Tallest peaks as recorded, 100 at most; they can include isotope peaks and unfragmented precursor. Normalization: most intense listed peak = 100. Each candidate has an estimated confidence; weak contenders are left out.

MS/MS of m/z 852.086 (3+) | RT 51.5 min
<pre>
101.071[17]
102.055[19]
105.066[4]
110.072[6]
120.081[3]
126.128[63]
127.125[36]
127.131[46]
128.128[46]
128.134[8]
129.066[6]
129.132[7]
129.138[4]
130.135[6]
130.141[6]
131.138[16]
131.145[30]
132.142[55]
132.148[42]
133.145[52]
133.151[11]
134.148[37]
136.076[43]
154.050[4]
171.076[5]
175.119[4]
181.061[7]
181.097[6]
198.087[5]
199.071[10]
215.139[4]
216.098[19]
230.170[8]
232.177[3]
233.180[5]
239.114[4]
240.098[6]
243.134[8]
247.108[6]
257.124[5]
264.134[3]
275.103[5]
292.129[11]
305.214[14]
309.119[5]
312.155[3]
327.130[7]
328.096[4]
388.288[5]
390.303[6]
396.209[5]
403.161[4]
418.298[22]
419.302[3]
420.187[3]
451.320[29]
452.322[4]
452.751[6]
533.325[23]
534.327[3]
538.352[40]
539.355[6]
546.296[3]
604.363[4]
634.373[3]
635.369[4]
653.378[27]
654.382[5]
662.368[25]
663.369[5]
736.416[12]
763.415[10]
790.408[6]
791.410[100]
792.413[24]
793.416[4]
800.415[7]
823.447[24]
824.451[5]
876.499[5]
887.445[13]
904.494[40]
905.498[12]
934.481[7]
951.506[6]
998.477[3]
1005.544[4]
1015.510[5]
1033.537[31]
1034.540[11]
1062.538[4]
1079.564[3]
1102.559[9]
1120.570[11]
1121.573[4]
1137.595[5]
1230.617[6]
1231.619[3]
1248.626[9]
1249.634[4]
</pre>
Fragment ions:
- immonium Q, 101.071
- immonium E, 102.055
- reporter, 126.128
- reporter, 127.125
- reporter, 127.131
- reporter, 128.128
- reporter, 128.134
- reporter, 129.132
- reporter, 129.138
- reporter, 130.135
- reporter, 130.141
- reporter, 131.138
- reporter, 131.145
- reporter, 132.142
- reporter, 132.148
- reporter, 133.145
- reporter, 133.151
- reporter, 134.148
- immonium Y, 136.076
- SQ-H2O internal, 198.087
- EL-CO internal, 215.139
- SQ internal, 216.098
- EL internal, 243.134
- QQ internal, 257.124
- QY-CO internal, 264.134
- QY internal, 292.129
- cleaved tag, 305.214
- a1, 390.303
- b1, 418.298
- b1 isotope, 419.302
- QYQ internal, 420.187
- y1, 451.320
- y1 isotope, 452.322
- b2, 533.325
- b2 isotope, 534.327
- y2, 538.352
- y2 isotope, 539.355
- a3, 634.373
- y3-H2O, 635.369
- y3, 653.378
- y3 isotope, 654.382
- b3, 662.368
- b3 isotope, 663.369
- y4-CH4SO, 736.416
- a4, 763.415
- b4, 791.410
- b4 isotope, 792.413
- b4 2nd isotope, 793.416
- y4, 800.415
- y5-CH4SO, 823.447
- y5-CH4SO isotope, 824.451
- a5, 876.499
- y5, 887.445
- b5, 904.494
- b5 isotope, 905.498
- y6-CH4SO, 951.506
- y6-NH3, 998.477
- a6, 1005.544
- y6, 1015.510
- b6, 1033.537
- b6 isotope, 1034.540
- y7-CH4SO, 1079.564
- b7-H2O, 1102.559
- b7, 1120.570
- b7 isotope, 1121.573
- b8-H2O, 1230.617
- b8-H2O isotope, 1231.619
- b8, 1248.626
- b8 isotope, 1249.634
Best candidate: (tmtpro)-IN(deam)EELESQYQQSM(ox)DSK(tmtpro), 99%
Mods: a TMTpro tag on the N-terminus, deamidation on N2, oxidation on M13 and a TMTpro tag on K16 | Intensity explained: 88% | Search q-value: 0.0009 | Species: Homo sapiens | Order not shown by the fragments: Y9-Q10

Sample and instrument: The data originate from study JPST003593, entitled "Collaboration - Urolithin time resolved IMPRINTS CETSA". organism=Homo sapiens. The sample: strain: HEK293; material: cells; fraction: 2. Digestion enzyme: trypsin. MS instrument: Q Exactive | fragmentation: HCD.